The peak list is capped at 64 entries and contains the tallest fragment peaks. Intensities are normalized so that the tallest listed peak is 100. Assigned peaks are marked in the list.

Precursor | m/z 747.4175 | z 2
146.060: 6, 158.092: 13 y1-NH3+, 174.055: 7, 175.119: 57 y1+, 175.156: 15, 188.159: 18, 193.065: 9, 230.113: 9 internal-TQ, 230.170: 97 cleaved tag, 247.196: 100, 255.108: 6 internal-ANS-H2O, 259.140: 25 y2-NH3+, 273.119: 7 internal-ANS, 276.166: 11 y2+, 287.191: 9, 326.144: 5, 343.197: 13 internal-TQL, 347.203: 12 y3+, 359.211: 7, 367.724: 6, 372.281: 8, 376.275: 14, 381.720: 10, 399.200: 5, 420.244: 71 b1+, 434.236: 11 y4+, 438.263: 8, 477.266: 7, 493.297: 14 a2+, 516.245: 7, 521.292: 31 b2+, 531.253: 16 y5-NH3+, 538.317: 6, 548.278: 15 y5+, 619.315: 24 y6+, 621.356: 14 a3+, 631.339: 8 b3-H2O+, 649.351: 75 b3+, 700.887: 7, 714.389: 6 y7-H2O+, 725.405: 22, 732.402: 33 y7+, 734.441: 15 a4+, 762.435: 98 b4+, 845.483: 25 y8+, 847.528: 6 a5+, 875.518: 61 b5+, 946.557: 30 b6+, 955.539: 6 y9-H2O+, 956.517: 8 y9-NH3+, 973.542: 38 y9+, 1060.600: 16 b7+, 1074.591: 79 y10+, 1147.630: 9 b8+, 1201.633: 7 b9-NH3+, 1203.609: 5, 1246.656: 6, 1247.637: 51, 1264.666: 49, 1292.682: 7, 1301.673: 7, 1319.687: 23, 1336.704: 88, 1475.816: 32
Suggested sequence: (tmt)-W(kyn)TQLLANSATR
How sure: strong, 90%
Mods: a TMT 6/10/11-plex tag on the N-terminus and oxidation to kynurenine on W1
Molecular formula: C62[13C]4H109N18[15N]O20
Monoisotopic mass: 1492.8201 Da
Error: +0.2 ppm
Share of listed intensity explained: 64%
Bonds covered: 10 of 10
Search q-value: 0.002
Protein match: Spectrin alpha chain, non-erythrocytic 1 (Sptan1, P16546)
Protein positions: 2065-2075
Organism: Mus musculus
Precursor neutral mass: 1492.820 Da

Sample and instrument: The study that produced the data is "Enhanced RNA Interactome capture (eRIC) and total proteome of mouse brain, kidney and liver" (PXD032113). The analysed material came from Mus musculus. Sample details: strain: C57BL/6J; genotype: wild type. Proteins were digested with trypsin. MS used: Orbitrap Fusion Lumos.